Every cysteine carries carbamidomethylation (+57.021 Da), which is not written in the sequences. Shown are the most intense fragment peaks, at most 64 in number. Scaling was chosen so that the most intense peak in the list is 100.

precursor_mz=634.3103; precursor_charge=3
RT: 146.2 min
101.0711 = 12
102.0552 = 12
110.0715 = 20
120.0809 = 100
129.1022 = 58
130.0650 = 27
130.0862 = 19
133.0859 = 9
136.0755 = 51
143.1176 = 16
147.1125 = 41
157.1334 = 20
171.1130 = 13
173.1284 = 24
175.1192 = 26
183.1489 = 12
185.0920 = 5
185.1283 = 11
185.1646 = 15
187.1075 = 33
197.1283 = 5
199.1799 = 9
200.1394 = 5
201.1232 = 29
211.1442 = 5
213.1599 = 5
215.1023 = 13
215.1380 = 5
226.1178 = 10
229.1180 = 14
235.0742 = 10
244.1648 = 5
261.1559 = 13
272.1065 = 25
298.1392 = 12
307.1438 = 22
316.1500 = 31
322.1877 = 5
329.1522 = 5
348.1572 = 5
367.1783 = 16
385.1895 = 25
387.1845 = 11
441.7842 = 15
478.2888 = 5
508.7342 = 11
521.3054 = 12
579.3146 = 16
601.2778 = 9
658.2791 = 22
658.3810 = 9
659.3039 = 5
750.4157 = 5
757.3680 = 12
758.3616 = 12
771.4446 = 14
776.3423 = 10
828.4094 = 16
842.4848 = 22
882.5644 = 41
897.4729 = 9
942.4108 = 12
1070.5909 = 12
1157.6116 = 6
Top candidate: M[Oxidation]SIAELDPSIAVGFFCK (confident, 99%)
PTMs: oxidation on M1
Calculated mass: 1899.9111 Da
Matched intensity: 30%
Protein: Cysteine protease ATG4B (ATG4B, Q9Y4P1)
Measured neutral mass: 1899.909 Da
Assignments: 147.1125 y1 | 307.1438 y2 | 601.2778 y4 | 757.3680 y6 | 828.4094 y7 | 235.0742 b2 | 348.1572 b3 | 776.3423 b7 | 129.1022 y1-H2O | 130.0862 y1-NH3 | 942.4108 b9-H2O | 102.0552 Imm-E | 120.0809 Imm-F

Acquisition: Origin (species): Homo sapiens. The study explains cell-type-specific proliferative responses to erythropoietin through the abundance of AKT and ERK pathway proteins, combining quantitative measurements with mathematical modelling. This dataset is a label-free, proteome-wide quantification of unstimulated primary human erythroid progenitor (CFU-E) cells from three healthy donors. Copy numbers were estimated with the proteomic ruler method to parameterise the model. Proteins were cut into peptides with trypsin. Fragmentation: HCD.